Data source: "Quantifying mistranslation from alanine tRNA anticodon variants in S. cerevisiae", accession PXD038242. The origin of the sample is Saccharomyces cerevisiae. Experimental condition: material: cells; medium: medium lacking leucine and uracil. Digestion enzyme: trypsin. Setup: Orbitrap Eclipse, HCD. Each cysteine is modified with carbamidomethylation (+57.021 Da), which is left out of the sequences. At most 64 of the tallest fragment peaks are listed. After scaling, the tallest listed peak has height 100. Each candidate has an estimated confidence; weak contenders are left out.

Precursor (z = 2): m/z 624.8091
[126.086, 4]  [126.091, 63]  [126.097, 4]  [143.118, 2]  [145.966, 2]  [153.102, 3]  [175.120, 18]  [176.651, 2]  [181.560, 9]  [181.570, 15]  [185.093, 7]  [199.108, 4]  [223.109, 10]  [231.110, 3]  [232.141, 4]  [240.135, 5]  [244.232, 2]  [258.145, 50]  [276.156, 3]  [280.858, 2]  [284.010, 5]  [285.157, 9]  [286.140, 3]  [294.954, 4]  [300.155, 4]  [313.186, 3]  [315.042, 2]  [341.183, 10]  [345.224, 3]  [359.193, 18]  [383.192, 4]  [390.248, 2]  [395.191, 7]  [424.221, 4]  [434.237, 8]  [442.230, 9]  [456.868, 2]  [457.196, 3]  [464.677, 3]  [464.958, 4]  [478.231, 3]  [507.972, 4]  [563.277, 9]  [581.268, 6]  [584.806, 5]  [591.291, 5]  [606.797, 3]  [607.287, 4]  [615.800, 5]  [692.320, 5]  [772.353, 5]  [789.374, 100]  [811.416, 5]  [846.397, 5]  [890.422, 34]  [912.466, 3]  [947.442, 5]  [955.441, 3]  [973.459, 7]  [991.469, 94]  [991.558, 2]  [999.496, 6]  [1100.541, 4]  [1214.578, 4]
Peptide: SK(+42.01)TTPEETTGR
Estimated confidence: 0.98
Modifications: acetylation on K2 | Formula: C50H85N15O22 | Theoretical neutral mass: 1247.5994 Da | Error: +3.4 ppm | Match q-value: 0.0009 | Source protein: DNA polymerase delta subunit 3 (POL32, P47110) | Location: 144-154 | Taxon: Saccharomyces cerevisiae | Stretches of unproven order: S1-K2
Annotated peaks: y7+ at 789.374 | y9+ at 991.469 | Imm-K(ac)-NH3 at 126.091 | b2+ at 258.145 | y8+ at 890.422 | y1+ at 175.120 | b3+ at 359.193 | b3-H2O+ at 341.183 | b4-H2O+ at 442.230 | y5+ at 563.277 | y4+ at 434.237 | y7++ at 395.191 | y9-H2O+ at 973.459 | b2-H2O+ at 240.135 | y7-NH3+ at 772.353 | y6+ at 692.320 | prec-H2O++ at 615.800 | internal-TP at 199.108 | internal-TTP at 300.155 | y2+ at 232.141 | internal-TPEE at 457.196 | Imm-K(ac) at 143.118